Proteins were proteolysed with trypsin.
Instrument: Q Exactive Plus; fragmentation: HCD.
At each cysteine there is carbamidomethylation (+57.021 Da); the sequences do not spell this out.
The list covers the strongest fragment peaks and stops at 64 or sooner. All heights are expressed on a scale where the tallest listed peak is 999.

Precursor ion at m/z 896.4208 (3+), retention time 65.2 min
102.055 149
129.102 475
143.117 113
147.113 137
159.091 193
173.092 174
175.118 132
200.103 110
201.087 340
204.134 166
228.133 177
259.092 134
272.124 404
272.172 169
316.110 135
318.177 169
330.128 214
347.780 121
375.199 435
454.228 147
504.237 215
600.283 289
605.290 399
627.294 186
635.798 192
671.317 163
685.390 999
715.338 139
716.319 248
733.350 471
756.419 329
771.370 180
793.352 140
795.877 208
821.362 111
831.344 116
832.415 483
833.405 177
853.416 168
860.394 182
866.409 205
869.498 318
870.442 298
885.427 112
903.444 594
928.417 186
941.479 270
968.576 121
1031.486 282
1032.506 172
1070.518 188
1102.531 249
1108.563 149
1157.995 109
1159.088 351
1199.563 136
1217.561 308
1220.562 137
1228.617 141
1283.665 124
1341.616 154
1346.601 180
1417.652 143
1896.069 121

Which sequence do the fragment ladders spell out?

The neutral mass is 2686.241 Da for the 3+ precursor at m/z 896.4208.

Series: y; read from: C-terminus; start: water plus a proton (19.018):
y1 147.113: +128.095 = K
y2 204.134: +57.021 = G
y3 318.177: +114.043 = N
y4 375.199: +57.022 = G
y5 504.237: +129.038 = E
y6 605.290: +101.053 = T
y7 733.350: +128.060 = Q
y8 832.415: +99.065 = V
y9 903.444: +71.029 = A
y11 1102.531: +199.087 = possibly A + Q
y12 1217.561: +115.030 = D
y13 1346.601: +129.040 = E
y14 1417.652: +71.051 = A
Last y -> MH+ (whole peptide): 1269.60 = a gap, left open

b ladder from the N-terminus, baseline proton = 1.007:
b(n) 771.370: +770.363 = a gap, left open
b(n) 870.442: +99.072 = V
b(n) 941.479: +71.037 = A
b(n) 1070.518: +129.039 = E
b(n) 1199.563: +129.045 = E

Joining the ladders at b 1199.563 and y 1417.652: 71.04 = A

Sequence with mass gaps: {770.363}VAEEAAED{199.087}AVQTEGNGK.

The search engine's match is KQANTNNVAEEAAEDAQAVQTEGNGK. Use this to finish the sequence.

770.363: KQANTNN, 770.367 by calculation
199.087: AQ, 199.096 by calculation
Calculated mass 2686.243 Da; observed 2686.241 Da.

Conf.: confident
Matched peaks:
903.44,y9+
832.42,y8+
129.10,y1-H2O+
733.35,y7+
375.20,y4+
605.29,y6+
1217.56,y12+
870.44,b8+
600.28,b11++
941.48,b9+
1102.53,y11+
716.32,y7-NH3+
504.24,y5+
330.13,int. AEE
635.80,b12++
1070.52,b10+
928.42,b18++
627.29,b12-NH3++
771.37,b7+
1346.60,y13+
228.13,int. VQ
318.18,y3+
853.42,b8-NH3+
204.13,y2+
671.32,b13++
1341.62,b13+
102.06,imm(E)
1417.65,y14+
793.35,b15++
715.34,y7-H2O+
147.11,y1+
1199.56,b11+
316.11,int. AED
259.09,int. EE
885.43,y9-H2O+
200.10,int. QA
Apparently also in the isolation window: EAAVTTSTADKDLTADEVLAPPSEKK, 3+, precursor 896.46. Ions: b2+ 201.09, b3+ 272.12, y6+ 685.39, y7+ 756.42, y9+ 968.58